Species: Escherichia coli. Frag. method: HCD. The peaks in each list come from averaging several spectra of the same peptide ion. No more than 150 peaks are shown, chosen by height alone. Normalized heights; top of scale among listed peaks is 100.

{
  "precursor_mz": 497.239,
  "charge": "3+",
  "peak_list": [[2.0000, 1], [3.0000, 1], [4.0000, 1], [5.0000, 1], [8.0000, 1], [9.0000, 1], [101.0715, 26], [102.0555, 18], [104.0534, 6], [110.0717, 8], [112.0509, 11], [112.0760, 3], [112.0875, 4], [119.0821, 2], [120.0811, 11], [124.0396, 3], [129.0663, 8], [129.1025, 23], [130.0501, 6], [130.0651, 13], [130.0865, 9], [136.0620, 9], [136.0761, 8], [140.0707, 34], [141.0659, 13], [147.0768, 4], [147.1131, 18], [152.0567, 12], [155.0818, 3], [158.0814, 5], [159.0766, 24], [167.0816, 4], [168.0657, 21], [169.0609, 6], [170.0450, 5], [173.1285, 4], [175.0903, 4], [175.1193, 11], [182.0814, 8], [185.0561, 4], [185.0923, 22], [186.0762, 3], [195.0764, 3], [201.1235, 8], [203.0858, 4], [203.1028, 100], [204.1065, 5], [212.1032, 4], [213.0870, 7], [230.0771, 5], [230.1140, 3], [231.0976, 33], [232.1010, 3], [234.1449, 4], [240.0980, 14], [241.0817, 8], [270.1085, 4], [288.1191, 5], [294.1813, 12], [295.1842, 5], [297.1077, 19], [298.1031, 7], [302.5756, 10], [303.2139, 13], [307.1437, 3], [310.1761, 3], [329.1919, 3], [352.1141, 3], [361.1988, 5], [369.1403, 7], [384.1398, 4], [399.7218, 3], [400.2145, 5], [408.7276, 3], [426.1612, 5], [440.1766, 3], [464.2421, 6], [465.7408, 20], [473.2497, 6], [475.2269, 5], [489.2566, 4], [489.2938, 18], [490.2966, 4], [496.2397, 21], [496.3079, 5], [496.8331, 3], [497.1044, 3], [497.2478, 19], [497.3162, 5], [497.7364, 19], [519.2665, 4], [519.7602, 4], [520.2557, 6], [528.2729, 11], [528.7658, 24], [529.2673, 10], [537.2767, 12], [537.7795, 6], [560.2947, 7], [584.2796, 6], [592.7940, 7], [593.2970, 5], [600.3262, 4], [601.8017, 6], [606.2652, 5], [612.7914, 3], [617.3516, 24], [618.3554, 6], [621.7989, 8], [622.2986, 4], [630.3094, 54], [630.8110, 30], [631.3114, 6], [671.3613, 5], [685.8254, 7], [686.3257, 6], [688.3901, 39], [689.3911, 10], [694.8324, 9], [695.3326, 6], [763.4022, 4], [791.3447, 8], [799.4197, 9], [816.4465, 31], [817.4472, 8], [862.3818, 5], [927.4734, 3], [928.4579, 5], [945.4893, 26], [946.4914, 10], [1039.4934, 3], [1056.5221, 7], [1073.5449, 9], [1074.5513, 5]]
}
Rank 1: TEGEQEQAQWRK
Estimated confidence: secure, 99%
Molecular formula: C62H96N20O23 | Calculated mass: 1488.6957 Da | Matched intensity: 56% | Bond coverage: 11 of 11 | Order not shown by the fragments: none
Ion assignments: a2+ at 203.10 | y10++ at 630.31 | y5+ at 688.39 | b2+ at 231.10 | y6+ at 816.45 | y10++ 13C at 630.81 | y7+ at 945.49 | Q immonium at 101.07 | y4+ at 617.35 | y8-NH3++ at 528.77 | y1-H2O+ at 129.10 | y3+ at 489.29 | E immonium at 102.06 | y1+ at 147.11 | y2+ at 303.21 | y8++ at 537.28 | y8-H2O++ at 528.27 | y5+ 13C at 689.39 | y7+ 13C at 946.49 | y8-NH3++ 13C at 529.27 | y11++ at 694.83 | y1-NH3+ at 130.09 | y6-NH3+ at 799.42 | y8+ at 1073.54 | y10-NH3++ at 621.80 | y6+ 13C at 817.45 | y11-H2O++ at 685.83 | y8-NH3+ at 1056.52 | b2-H2O+ at 213.09 | y9-H2O++ at 592.79 | y4+ 13C at 618.36 | y11-H2O++ 13C at 686.33 | y10++ 13C2 at 631.31 | y9++ at 601.80 | y8++ 13C at 537.78 | y7++ at 473.25 | y11++ 13C at 695.33 | y7-H2O++ at 464.24 | b3+ at 288.12 | y6-NH3++ at 400.21 | a2+ 13C at 204.11 | y7-NH3+ at 928.46 | y8+ 13C at 1074.55 | y9-H2O++ 13C at 593.30 | y5-NH3+ at 671.36 | b3-H2O+ at 270.11 | y10-NH3++ 13C at 622.30 | y4-NH3+ at 600.33 | y3+ 13C at 490.30 | R-NH3 immonium at 112.09 | y7-H2O+ at 927.47 | y6++ at 408.73 | b2+ 13C at 232.10